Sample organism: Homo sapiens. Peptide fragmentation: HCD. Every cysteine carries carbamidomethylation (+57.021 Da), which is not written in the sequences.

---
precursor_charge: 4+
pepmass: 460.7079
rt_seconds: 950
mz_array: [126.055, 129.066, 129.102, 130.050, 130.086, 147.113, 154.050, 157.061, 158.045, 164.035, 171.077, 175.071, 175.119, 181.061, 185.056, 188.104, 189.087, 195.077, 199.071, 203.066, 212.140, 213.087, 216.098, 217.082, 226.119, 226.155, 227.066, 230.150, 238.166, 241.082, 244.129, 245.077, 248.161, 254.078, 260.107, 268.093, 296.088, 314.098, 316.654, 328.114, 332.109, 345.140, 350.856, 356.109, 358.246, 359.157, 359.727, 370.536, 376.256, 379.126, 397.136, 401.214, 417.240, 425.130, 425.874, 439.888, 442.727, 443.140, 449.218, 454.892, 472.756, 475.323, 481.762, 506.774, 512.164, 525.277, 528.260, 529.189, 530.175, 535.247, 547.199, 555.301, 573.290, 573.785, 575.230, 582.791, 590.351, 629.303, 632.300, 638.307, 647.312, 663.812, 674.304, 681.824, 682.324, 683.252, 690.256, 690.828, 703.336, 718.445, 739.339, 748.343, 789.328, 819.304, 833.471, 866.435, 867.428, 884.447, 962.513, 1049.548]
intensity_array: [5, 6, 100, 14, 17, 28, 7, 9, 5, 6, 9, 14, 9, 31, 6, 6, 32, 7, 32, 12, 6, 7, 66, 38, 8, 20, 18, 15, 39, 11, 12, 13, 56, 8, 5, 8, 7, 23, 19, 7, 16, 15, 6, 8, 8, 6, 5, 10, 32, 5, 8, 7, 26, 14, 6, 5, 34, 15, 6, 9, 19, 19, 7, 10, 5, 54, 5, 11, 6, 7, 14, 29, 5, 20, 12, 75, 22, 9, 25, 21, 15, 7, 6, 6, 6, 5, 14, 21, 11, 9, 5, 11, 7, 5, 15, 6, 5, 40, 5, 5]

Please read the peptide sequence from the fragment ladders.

For the precursor at m/z 460.7079 in charge state 4+, the neutral mass is 1838.802 Da.

y series, reading in from the C-terminus, initial value water plus a proton (19.018):
y1 147.113: +128.095 = K
y2 248.161: +101.048 = T
y3 376.256: +128.095 = K
y4 475.323: +99.067 = V
y5 590.351: +115.028 = D
y6 718.445: +128.094 = K
y7 833.471: +115.026 = D
y8 962.513: +129.042 = E
y9 1049.548: +87.035 = S
Between the last y ion and the whole peptide (MH+): 790.26 = an unassigned stretch

b-ion series, N-terminus onward, starting at 1.007 (a proton):
b2 216.098: +215.091 = a mass that would fit N + T, or Q + S
b3 345.140: +129.042 = E
b5 547.199: +202.059 = a mass that would fit A + M, or D + S

Across the two ladders, b 547.199 to the complement of y 1049.548: 244.07 = a mass that would fit D + E, or M(+15.99) + P

What the steps support is <gap 215.091>E<gap 202.059><gap 244.07>SEDKDVKTK; they leave the rest open.

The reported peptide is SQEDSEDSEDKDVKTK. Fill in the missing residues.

215.091 Da is SQ, whose residues add up to 215.091.
202.059 Da is DS, whose residues add up to 202.059.
244.07 Da is ED, whose residues add up to 244.070.
The whole peptide comes to 1838.802 Da, against 1838.802 measured.

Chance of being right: 0.99
Peaks accounted for: 129.102: y1-18, 130.086: y1-17, 147.113: y1, 175.071: DS-28 internal, 185.056: DS-18 internal, 188.104: a2, 189.087: SE-28 internal, 199.071: b2-17, 203.066: DS internal, 216.098: b2, 217.082: SE internal, 227.066: ED-18 internal, 230.150: y2-18, 238.166: y4(2+), 244.129: DK internal, 245.077: ED internal, 248.161: y2, 314.098: EDS-18 internal, 328.114: b3-17, 332.109: EDS internal, 345.140: b3, 358.246: y3-18, 359.157: DKD internal, 359.727: y6(2+), 376.256: y3, 417.240: y7(2+), 443.140: b4-17, 472.756: y8-18(2+), 475.323: y4, 481.762: y8(2+), 525.277: y9(2+), 529.189: b5-18, 530.175: b5-17, 547.199: b5, 573.785: y10-18(2+), 582.791: y10(2+), 590.351: y5, 638.307: y11-18(2+), 647.312: y11(2+), 681.824: y12-18(2+), 682.324: y12-18(2+) M+1, 683.252: b12(2+), 690.828: y12(2+), 718.445: y6, 739.339: y13-18(2+), 748.343: y13(2+), 833.471: y7, 962.513: y8, 1049.548: y9